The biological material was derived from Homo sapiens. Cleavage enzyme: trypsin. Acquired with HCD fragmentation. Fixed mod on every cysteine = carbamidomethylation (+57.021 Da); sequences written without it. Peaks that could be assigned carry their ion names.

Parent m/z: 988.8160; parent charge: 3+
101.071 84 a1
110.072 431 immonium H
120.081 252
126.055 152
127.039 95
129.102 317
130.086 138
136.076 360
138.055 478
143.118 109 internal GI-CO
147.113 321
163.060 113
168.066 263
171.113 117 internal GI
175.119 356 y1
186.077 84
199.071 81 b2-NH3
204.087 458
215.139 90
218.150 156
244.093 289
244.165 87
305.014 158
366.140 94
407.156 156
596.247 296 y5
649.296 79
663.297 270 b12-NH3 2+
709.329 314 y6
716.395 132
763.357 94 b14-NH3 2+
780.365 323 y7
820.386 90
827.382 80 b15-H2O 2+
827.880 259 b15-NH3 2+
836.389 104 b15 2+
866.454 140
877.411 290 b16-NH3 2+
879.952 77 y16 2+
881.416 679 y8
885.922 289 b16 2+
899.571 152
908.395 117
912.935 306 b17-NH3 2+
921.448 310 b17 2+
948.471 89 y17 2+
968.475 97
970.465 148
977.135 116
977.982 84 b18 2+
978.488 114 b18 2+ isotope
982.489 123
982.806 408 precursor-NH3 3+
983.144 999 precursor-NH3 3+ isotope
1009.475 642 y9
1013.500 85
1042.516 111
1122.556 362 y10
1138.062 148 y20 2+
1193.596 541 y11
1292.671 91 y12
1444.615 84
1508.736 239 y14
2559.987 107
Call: QSSSEGIHLEHHLSEVALQTALSCSSR as its M+1 isotope
Confidence: 0.90
Next best: n/a
Formula: C122H199N39O45S | Calculated mass: 2962.4203 Da | Bond coverage: 13 of 26 | Observed mass: 2963.426 Da (M+1 peak)